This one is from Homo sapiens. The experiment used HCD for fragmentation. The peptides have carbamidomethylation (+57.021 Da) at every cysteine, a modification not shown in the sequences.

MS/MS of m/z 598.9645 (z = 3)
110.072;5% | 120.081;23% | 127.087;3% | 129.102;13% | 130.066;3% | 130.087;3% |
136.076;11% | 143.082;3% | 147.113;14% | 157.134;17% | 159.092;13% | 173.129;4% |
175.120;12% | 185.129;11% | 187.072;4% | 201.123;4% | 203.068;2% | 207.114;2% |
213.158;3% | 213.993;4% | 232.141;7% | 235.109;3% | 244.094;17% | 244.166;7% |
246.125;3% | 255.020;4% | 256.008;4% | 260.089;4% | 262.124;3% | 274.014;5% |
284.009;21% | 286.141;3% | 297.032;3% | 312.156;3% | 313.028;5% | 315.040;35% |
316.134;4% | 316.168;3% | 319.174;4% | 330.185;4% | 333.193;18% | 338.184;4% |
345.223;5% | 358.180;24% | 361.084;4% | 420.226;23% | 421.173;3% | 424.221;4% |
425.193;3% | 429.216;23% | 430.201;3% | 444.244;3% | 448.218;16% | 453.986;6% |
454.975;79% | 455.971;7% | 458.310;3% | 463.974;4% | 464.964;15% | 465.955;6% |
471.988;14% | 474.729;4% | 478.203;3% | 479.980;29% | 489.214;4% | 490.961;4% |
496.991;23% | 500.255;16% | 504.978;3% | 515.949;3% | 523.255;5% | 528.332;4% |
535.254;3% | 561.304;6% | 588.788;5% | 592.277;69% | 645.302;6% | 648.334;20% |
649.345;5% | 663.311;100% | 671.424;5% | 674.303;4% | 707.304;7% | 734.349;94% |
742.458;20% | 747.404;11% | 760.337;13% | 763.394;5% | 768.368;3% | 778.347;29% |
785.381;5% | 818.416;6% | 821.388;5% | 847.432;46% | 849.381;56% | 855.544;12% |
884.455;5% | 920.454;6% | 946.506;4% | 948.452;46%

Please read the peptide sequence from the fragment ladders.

The neutral mass is 1793.872 Da for the 3+ precursor at m/z 598.9645.

Take water plus a proton (19.018) as the start and read the y series from the C-terminus:
y1 147.113: +128.095 = K
y2 333.193: +186.080 = W
y3 420.226: +87.033 = S
y4 535.254: +115.028 = D
y5 592.277: +57.023 = G
y7 734.349: +142.072 = possibly A + A
y8 847.432: +113.083 = L/I
y9 946.506: +99.074 = V
The gap from the last y ion to the whole peptide (MH+) is 848.37, which corresponds to a stretch of undetermined residues

b series, read from the N-terminus, starting from a proton (1.007):
b(n) 316.134: +315.127 = possibly E + W
b(n) 429.216: +113.082 = L/I
b(n) 500.255: +71.039 = A
b(n) 778.347: +278.092 = possibly D + Y, or F + M, or M + M(+15.99)
b(n) 849.381: +71.034 = A
b(n) 948.452: +99.071 = V

From these steps alone: {315.127}LA{278.092}AVL{142.072}GDSWK. I and L are not distinguished.

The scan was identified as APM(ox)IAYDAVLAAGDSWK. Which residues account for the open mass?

The gap of 315.127 is APM(ox), calculated 315.125.
The gap of 278.092 is YD, calculated 278.090.
The gap of 142.072 is AA, calculated 142.074.
Calculated mass 1793.866 Da; observed 1793.872 Da.

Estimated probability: 99%
Annotation:
129.102,y1-H2O
130.087,y1-NH3
136.076,imm. Y
143.082,internal-AA
147.113,y1
157.134,internal-IA-CO
159.092,imm. W
185.129,internal-IA
187.072,internal-DA
203.068,internal-DS
207.114,internal-AY-CO
235.109,internal-AY
244.094,internal-AGD
260.089,internal-GDS
286.141,internal-DAV
316.134,b3
316.168,y2-NH3
333.193,y2
358.180,internal-PM(ox)I
420.226,y3
421.173,internal-AYDA
424.221,y8++
429.216,b4
500.255,b5
535.254,y4
592.277,y5
734.349,y7
760.337,b7-H2O
778.347,b7
785.381,b8-CH4SO
821.388,a8
847.432,y8
849.381,b8
884.455,b9-CH4SO
920.454,a9
946.506,y9
948.452,b9